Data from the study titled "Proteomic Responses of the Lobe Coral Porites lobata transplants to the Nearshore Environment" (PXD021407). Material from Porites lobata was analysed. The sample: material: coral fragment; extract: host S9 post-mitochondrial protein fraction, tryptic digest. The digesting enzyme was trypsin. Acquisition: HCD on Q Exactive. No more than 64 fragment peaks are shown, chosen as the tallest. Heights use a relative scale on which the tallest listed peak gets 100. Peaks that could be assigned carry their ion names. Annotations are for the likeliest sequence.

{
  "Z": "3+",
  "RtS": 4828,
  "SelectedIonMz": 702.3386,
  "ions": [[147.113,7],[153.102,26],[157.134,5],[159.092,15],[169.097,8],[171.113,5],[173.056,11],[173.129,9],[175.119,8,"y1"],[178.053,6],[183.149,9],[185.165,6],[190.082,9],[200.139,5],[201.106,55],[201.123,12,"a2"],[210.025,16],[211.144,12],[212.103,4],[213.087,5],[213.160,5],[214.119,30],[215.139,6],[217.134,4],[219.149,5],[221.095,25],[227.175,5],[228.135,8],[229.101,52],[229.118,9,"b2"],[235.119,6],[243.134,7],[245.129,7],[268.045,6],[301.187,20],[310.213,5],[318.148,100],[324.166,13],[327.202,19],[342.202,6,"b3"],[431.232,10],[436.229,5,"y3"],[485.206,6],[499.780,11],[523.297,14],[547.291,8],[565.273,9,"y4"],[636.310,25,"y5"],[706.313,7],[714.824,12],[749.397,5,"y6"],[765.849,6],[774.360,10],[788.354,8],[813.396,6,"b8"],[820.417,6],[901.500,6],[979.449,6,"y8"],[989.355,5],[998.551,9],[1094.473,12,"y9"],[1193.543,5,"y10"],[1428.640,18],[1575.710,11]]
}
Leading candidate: IDLVDEGAVVDDDLAENFR 90%
PTMs: none | Formula: C90H141N23O35 | Mass error: -1.0 ppm | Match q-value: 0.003 | Organism: Porites lobata | Precursor neutral mass: 2103.994 Da